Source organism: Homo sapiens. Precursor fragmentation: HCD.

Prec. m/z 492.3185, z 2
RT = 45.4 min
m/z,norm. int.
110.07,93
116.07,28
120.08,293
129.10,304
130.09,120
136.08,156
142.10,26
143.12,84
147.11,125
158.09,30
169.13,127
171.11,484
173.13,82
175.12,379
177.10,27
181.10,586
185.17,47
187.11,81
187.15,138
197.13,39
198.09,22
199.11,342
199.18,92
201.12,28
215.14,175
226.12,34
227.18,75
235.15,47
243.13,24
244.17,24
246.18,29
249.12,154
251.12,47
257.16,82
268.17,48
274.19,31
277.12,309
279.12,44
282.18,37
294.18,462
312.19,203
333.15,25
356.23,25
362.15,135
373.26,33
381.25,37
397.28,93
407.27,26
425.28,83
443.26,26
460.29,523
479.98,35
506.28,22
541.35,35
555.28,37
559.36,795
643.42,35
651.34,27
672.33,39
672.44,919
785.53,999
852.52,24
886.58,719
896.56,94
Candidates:
1. PTLLVSVVR: 0.99
Molecular formula: C45H82N12O12
Calculated mass: 982.6175 Da
Cleavages seen: 8 of 8
Protein's organism: Homo sapiens
Precursor neutral mass: 982.622 Da
Stretches of unproven order: none
Annotation:
785.53	y7
672.44	y6
559.36	y5
886.58	y8
181.10	b2-H2O
460.29	y4
171.11	a2
294.18	b3-H2O
175.12	y1
199.11	b2
312.19	b3
215.14	int. TL
187.15	int. TL-CO
397.28	a4
199.18	int. LL-CO
425.28	b4
257.16	y2-NH3
187.11	int. VS
227.18	int. LL
197.13	int. TL-H2O
541.35	y5-H2O
373.26	y3
274.19	y2
158.09	y1-NH3
407.27	b4-H2O
443.26	y4-NH3
356.23	y3-NH3